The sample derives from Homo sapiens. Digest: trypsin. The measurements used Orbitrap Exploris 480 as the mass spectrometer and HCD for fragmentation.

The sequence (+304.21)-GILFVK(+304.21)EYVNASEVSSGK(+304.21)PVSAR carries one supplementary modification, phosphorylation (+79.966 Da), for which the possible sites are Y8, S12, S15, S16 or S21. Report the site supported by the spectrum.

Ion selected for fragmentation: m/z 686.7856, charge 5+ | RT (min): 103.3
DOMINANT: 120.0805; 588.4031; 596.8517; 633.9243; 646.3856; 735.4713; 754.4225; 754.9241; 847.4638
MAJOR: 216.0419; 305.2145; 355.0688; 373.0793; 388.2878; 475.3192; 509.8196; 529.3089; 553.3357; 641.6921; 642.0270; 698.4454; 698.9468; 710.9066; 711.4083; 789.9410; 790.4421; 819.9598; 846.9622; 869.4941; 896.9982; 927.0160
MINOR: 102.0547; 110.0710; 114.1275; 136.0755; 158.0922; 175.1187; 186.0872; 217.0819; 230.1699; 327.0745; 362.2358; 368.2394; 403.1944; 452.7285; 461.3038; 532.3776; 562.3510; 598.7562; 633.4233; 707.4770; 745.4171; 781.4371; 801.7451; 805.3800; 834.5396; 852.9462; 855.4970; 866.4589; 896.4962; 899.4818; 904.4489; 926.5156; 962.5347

Ion(s) y12^2 at 754.4225, b8^2 at 819.9598 and y14^2 at 846.9622: match for Y8, no match for S12. Fits Y8, not S15: y9^2 at 596.8517, y10^2 at 646.3856 and y12^2 at 754.4225. With the modification on Y8 there is a fit to y9^2 at 596.8517, y10^2 at 646.3856 and y12^2 at 754.4225; with it on S16 there is not. The modification sits at Y8, so the peptide is (+304.21)-GILFVK(+304.21)EY(+79.97)VNASEVSSGK(+304.21)PVSAR.

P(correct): 99%
Labelled peaks: 102.0547 is immonium E, 120.0805 is immonium F, 136.0755 is immonium Y, 158.0922 is y1-NH3, 175.1187 is y1, 186.0872 is internal NA, 216.0419 is immonium Y(ph), 217.0819 is internal SE, 305.2145 is tag ion, 355.0688 is internal EY(+79.97)-H2O, 362.2358 is b1, 373.0793 is internal EY(+79.97), 475.3192 is b2, 509.8196 is y7^2, 529.3089 is y5, 532.3776 is internal VK(+304.21), 553.3357 is y8^2, 562.3510 is internal K(+304.21)E, 588.4031 is b3, 596.8517 is y9^2, 633.9243 is b6^2, 646.3856 is y10^2, 698.4454 is b7^2, 698.9468 is b7^2+i, 707.4770 is a4, 710.9066 is y11^2, 711.4083 is y11^2+i, 735.4713 is b4, 745.4171 is y12-H2O^2, 754.4225 is y12^2, 754.9241 is y12^2+i, 789.9410 is y13^2, 790.4421 is y13^2+i, 805.3800 is internal K(+304.21)EY(+79.97), 819.9598 is b8^2, 834.5396 is b5, 846.9622 is y14^2, 847.4638 is y14^2+i, 869.4941 is b9^2, 896.4962 is y15^2, 896.9982 is y15^2+i, 904.4489 is internal VK(+304.21)EY(+79.97), 926.5156 is b10^2, 927.0160 is b10^2+i